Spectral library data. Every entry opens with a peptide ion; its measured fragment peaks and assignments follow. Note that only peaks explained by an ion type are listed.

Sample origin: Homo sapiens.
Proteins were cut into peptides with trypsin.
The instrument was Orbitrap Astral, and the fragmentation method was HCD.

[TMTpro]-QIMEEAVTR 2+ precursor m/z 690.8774
157.108 264 y1-H2O
175.118 891 y1
259.139 360 y2-NH3
272.160 213 internal AVT
276.167 233 y2
305.213 594 intact tag
433.271 604 b1
446.269 999 y4
546.358 585 b2
575.312 924 y5
677.394 643 b3
806.440 678 b4
835.399 287 y7
935.488 208 b5
948.500 189 y8
1006.524 284 b6
1105.583 239 b7
How sure: near certain, 99%

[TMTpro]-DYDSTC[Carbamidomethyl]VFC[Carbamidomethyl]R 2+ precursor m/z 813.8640
112.087 79 immonium R-NH3
120.081 120 immonium F
136.075 478 immonium Y
158.093 87 y1-NH3
175.119 295 y1
260.106 58 internal C[Carbamidomethyl]V
280.109 61 internal FC[Carbamidomethyl]-CO
305.214 71 intact tag
308.105 68 internal FC[Carbamidomethyl]
318.122 291 y2-NH3
335.148 113 y2
407.174 54 internal C[Carbamidomethyl]VF
420.242 317 b1
465.191 244 y3-NH3
482.217 85 y3
581.284 104 y4
583.309 68 b2
698.331 231 b3
741.316 121 y5
785.364 60 b4
804.859 49 p-H2O^2+
842.371 133 y6
868.405 67 b5-H2O
886.408 111 b5
911.383 72 y7-H2O
929.400 999 y7
1044.424 80 y8
1046.440 145 b6
1207.485 697 y9
1452.593 57 b9
How sure: near certain, 99%

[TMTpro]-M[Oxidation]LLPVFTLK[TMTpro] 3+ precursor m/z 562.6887
120.081 286 immonium F
451.319 999 y1
495.816 106 y6-H2O^2+
556.681 295 p-H2O^3+
564.402 162 y2
565.337 160 b2
614.423 370 b3-CH4SO
650.415 106 a3
665.461 460 y3
678.419 290 b3
911.585 60 y5
How sure: near certain, 99%